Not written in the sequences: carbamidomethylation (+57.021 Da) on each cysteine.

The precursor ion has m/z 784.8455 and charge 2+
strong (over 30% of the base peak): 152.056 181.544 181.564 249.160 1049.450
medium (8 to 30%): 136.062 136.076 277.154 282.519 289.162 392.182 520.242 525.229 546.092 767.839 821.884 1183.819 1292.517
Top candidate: YLDQPCCETINR
Certainty: strong, 85%
Modifications: only the fixed ones
Elemental formula: C64H101N19O23S2
Share of listed intensity explained: 56%
Cleavages seen: 4 of 11
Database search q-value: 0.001
From protein: Rab GDP dissociation inhibitor beta (Gdi2, Q61598)
Protein's organism: Mus musculus
Measured neutral mass: 1567.676 Da
Cleavage: one end was not made by the enzyme
Ion assignments:
- 289.16: y2+
- 1049.45: y8+
- 525.23: y8++
- 277.15: b2+
- 392.18: b3+
- 520.24: b4+
- 249.16: a2+
- 136.08: immonium Y

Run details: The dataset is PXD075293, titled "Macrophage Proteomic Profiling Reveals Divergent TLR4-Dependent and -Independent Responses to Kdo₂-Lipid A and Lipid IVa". organism=Mus musculus. Peptides were produced with trypsin as the protease. Instrument used: LTQ Orbitrap Elite. Fragmentation used: HCD.